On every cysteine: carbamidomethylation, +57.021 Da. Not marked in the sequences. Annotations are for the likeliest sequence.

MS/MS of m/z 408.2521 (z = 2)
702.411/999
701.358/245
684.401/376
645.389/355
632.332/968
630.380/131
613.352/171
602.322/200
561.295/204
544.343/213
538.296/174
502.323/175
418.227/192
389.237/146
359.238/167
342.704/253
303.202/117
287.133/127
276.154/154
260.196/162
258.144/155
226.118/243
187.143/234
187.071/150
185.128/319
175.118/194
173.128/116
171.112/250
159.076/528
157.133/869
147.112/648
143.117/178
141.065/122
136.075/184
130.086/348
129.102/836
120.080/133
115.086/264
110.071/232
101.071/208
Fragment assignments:
101.071  imm Q
129.102  y1-H2O
130.086  y1-NH3
143.117  a2
147.112  y1
171.112  b2
260.196  y2
287.133  internal TGQ
342.704  y7-H2O(2+)
538.296  b6-H2O
544.343  y5
645.389  y6
684.401  y7-H2O
702.411  y7
Potential peptides:
* LGTGQVIK: 95%
Modifications: none; Precursor error: -2.0 ppm; Intensity explained: 44%; Bonds covered: 5 of 7; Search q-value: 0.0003; From protein: peptidylprolyl isomerase (LOC116288405, A0A6P8HEJ7); Position in protein: 80-87; Precursor neutral mass: 814.490 Da; Termini: one end was not made by the enzyme; Order not shown by the fragments: G4-V6

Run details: Material from Actinia fragacea was analysed. The sample: extract: SDT buffer protein extract, trypsin digest. Protein digestion was performed with trypsin. Instrument used: Q Exactive HF. Fragmentation used: HCD.